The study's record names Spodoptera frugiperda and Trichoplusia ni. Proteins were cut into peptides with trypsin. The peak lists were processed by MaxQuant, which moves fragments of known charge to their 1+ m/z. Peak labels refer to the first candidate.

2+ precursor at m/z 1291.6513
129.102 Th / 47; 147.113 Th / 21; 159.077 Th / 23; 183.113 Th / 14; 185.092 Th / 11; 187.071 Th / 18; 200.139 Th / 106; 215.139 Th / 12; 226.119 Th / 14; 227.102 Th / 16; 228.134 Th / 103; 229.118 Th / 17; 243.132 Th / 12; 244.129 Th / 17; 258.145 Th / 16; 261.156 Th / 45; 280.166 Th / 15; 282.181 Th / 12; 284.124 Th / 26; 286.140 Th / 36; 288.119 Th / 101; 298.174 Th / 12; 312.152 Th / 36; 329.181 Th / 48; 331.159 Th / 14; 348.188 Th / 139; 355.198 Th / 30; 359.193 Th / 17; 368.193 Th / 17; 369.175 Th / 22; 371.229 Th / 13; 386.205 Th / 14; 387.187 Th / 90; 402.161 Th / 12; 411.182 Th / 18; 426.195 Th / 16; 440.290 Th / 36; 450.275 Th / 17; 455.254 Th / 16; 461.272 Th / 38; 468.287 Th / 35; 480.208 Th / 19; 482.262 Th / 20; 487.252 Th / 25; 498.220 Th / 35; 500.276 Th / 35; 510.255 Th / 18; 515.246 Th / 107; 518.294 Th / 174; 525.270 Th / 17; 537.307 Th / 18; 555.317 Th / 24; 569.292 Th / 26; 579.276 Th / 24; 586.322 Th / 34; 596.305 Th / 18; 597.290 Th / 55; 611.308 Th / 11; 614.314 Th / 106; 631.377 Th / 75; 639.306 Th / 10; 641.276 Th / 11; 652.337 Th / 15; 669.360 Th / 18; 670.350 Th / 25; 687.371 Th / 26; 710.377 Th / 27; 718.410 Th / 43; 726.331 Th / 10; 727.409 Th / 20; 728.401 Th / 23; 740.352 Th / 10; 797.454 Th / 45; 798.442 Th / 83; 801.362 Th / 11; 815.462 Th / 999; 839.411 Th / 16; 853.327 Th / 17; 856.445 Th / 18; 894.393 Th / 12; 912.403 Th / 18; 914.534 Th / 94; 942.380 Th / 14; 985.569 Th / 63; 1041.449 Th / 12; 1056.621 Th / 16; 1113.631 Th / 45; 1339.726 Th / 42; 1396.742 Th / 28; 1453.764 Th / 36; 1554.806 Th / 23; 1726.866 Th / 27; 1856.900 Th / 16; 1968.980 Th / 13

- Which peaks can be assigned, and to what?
  147.113 -> y1, 261.156 -> y2, 348.188 -> y3, 461.272 -> y4, 518.294 -> y5, 631.377 -> y6, 718.410 -> y7, 815.462 -> y8, 914.534 -> y9, 985.569 -> y10, 1113.631 -> y12, 1339.726 -> y14, 1396.742 -> y15, 1453.764 -> y16, 1554.806 -> y17, 1726.866 -> y19, 1968.980 -> y21, 228.134 -> b2, 329.181 -> b3, 386.205 -> b4, 515.246 -> b5, 614.314 -> b6, 856.445 -> b8, 129.102 -> y1-H2O, 244.129 -> y2-NH3, 331.159 -> y3-NH3, 797.454 -> y8-H2O, 798.442 -> y8-NH3, 312.152 -> b3-NH3, 368.193 -> b4-H2O, 369.175 -> b4-NH3, 498.220 -> b5-NH3, 596.305 -> b6-H2O, 597.290 -> b6-NH3, 710.377 -> b7-NH3, 839.411 -> b8-NH3, 200.139 -> a2, 487.252 -> a5, 586.322 -> a6, 159.077 -> int. TG, 185.092 -> int. PS, 187.071 -> int. GE, 215.139 -> int. IT, 227.102 -> int. PE, 229.118 -> int. EV, 243.132 -> int. IE, 258.145 -> int. SLG, 280.166 -> int. PSL-H2O, 284.124 -> int. GPE, 286.140 -> int. GEV, 288.119 -> int. TGE, 298.174 -> int. PSL, 355.198 -> int. AVPS, 371.229 -> int. SLGL, 387.187 -> int. TGEV, 525.270 -> int. PEGAAV, 555.317 -> int. PSLGLS

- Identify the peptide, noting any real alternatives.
  NITGEVIEGDTGGPEGAAVPSLGLSNK (confidence 0.99)

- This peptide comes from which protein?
  Elongator complex protein 2 (SFRICE_017755, A0A2H1WPH4, Spodoptera frugiperda), residues 467 to 493 (other genes whose proteins hold it: 1).

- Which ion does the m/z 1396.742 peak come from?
  The peak at m/z 1396.742 belongs to y15, i.e. the last 15 residues (GPEGAAVPSLGLSNK), charge 1+.

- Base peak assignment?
  For m/z 815.462, the assignment is y8: the last 8 residues (PSLGLSNK), charge 1+.